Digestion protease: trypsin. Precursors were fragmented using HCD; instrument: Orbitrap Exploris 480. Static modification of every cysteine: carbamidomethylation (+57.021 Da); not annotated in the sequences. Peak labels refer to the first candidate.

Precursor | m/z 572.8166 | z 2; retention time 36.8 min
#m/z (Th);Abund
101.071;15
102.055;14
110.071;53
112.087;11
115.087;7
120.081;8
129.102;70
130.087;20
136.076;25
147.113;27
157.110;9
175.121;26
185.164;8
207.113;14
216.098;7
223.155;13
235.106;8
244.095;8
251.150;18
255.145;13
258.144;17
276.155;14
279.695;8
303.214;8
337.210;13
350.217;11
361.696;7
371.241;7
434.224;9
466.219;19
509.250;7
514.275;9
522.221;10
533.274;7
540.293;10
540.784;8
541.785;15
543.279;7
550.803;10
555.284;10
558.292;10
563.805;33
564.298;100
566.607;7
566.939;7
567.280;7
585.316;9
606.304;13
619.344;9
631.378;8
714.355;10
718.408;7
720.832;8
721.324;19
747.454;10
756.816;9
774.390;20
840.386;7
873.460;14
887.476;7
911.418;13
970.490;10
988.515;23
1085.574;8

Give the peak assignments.
| m/z | ion |
|---|---|
| 175.121 | y1 |
| 514.275 | y4 |
| 774.390 | y6 |
| 887.476 | y7 |
| 988.515 | y8 |
| 371.241 | b3 |
| 873.460 | b7 |
| 157.110 | y1-H2O |
| 255.145 | y2-NH3 |
| 563.805 | p-H2O++ |
| 564.298 | p-NH3++ |
| 101.071 | Q immonium |
| 112.087 | R-NH3 immonium |
| 136.076 | Y immonium |

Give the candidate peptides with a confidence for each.
RTLPYNQPR 0.99
Probably co-isolated: RTANAAEQSAVSVNTAK, charge 3, m/z 573.30; its peaks: y1 147.113, b6 585.316, y6 619.344, b7 714.355, y7 718.408